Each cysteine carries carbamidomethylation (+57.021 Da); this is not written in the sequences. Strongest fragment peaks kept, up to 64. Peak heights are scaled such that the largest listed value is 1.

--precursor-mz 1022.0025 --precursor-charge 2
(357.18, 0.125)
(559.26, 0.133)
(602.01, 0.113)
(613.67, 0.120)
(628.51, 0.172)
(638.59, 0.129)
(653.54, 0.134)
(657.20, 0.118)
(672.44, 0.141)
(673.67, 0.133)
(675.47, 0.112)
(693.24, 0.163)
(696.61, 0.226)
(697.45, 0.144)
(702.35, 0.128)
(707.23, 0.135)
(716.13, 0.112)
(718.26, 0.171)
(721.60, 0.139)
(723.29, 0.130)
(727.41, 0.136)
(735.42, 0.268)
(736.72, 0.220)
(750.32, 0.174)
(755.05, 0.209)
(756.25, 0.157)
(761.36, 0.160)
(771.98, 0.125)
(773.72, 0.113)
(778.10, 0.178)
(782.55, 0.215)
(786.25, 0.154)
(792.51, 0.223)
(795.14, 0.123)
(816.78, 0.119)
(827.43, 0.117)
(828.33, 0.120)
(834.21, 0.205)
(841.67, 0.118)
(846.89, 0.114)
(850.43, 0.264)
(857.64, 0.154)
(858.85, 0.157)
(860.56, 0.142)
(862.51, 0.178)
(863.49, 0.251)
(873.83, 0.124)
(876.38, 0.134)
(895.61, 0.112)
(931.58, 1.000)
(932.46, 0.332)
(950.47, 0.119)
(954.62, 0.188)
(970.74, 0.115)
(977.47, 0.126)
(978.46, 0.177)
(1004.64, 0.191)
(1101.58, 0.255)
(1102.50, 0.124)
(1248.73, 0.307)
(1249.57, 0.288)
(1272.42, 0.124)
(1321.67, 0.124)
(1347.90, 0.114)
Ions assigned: y6 = 735.42; y8 = 931.58; y10 = 1101.58; y11 = 1248.73; y12 = 1347.90; y8 isotope = 932.46; y10 isotope = 1102.50; y11 isotope = 1249.57
Top hit: GYAFQEVFGIPVPNAYDR [probable, 90%]
Mods: none
Molecular formula: C96H135N23O27
Calculated mass: 2041.9898 Da
Precursor mass error: +0.3 ppm
Bond coverage: 5 of 17
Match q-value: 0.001
Observed mass: 2041.990 Da

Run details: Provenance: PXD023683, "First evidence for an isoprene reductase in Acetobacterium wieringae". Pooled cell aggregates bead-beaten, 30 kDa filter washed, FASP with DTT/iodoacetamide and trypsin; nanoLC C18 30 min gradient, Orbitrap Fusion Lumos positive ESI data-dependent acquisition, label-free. Sample conditions: organism: enrichment culture (Acetobacterium wieringae and Comamonas sp.); material: cells; medium: H2/bicarbonate minimal medium; treatment: isoprene; time: 10 days. Peptides were generated by digestion with trypsin. Acquired on Orbitrap Fusion Lumos with HCD. Low-resolution MS/MS; allow 0.5 m/z on fragment masses.